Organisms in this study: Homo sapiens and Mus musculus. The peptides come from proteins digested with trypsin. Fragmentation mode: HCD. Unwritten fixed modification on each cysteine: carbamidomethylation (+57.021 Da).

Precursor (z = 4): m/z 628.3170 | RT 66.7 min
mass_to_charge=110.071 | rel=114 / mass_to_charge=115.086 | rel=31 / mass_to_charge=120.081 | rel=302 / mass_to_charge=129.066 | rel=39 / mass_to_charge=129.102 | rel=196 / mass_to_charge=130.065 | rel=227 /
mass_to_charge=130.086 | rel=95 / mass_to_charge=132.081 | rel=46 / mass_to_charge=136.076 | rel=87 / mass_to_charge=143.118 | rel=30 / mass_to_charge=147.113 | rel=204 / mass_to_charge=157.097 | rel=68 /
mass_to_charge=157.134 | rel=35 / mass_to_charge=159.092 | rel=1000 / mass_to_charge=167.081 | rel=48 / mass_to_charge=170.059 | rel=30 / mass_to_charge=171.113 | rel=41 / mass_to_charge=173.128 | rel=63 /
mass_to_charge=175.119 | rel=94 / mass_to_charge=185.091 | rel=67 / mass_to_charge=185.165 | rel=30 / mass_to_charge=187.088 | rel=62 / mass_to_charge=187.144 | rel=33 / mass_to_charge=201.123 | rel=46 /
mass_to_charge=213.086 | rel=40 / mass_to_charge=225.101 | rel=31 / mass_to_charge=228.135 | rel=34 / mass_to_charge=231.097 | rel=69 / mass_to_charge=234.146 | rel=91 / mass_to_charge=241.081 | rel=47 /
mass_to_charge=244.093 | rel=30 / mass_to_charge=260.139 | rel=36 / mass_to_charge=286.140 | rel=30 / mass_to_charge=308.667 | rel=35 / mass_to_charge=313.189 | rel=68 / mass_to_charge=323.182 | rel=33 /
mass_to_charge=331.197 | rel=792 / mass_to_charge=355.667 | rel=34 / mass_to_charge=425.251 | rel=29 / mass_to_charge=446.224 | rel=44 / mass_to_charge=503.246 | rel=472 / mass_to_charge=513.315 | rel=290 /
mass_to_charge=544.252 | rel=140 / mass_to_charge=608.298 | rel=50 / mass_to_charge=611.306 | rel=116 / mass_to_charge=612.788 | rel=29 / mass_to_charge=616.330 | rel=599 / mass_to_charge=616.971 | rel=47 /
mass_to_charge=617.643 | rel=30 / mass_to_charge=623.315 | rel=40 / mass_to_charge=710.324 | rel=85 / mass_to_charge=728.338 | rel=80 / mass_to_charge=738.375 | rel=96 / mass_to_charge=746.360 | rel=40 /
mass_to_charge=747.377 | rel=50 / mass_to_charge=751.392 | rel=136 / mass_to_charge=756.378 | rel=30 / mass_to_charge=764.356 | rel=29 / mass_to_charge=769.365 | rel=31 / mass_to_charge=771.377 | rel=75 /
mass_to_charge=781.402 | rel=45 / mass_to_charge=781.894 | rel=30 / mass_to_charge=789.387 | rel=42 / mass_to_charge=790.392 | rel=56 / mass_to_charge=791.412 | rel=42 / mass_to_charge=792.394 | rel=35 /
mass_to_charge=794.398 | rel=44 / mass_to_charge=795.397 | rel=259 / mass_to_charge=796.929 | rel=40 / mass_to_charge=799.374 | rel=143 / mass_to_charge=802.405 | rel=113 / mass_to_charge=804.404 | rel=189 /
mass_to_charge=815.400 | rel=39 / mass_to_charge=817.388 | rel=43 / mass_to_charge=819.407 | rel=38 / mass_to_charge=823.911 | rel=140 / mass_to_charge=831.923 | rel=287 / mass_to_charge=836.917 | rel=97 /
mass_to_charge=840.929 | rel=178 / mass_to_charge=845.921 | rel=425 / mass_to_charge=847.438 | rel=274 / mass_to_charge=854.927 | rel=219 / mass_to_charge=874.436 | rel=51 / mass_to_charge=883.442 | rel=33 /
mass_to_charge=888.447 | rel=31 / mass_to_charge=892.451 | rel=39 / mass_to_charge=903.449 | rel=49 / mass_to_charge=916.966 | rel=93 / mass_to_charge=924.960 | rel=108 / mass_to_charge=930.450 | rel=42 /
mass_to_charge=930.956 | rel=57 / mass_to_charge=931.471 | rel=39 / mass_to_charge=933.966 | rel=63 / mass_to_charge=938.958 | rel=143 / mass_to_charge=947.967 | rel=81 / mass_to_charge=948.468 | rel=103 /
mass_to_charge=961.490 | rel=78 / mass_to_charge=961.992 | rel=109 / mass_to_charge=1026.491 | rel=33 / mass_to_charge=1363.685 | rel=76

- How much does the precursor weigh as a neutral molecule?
  2509.239 Da, obtained as 4 × (m/z − 1.00728).

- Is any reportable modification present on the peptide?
  No, nothing to report.

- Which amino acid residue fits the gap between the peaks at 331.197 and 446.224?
  The match is aspartate (D): gap 115.027, residue mass 115.027.

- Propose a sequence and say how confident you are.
  EEFRPSAPYRIFNTWLGDPSK, very high

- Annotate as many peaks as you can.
  120.08,immonium F
129.10,y1-H2O+
130.09,y1-NH3+
136.08,immonium Y
143.12,int(LG-CO)
147.11,y1+
157.10,y3-H2O++
159.09,immonium W
167.08,int(PS-H2O)
171.11,int(LG)
185.09,int(PS)
213.09,int(DP)
231.10,a2+
234.15,y2+
241.08,b2-H2O+
286.14,int(LGD)
308.67,y6++
313.19,y3-H2O+
331.20,y3+
446.22,y4+
503.25,y5+
544.25,b4-H2O+
608.30,b10-H2O++
616.33,y6+
728.34,b6-H2O+
738.38,b12-H2O++
747.38,b12++
751.39,y19+++
789.39,a7+
790.39,y13-NH3++
794.40,y20+++
795.40,b13-H2O++
799.37,b7-H2O+
802.41,y7+
804.40,b13++
817.39,b7+
845.92,b14-H2O++
847.44,y14++
854.93,b14++
874.44,y15-NH3++
903.45,y8+
938.96,b15-H2O++
947.97,b15++
948.47,b15++ isotope

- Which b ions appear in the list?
  b7, b12, b13, b14 and b15.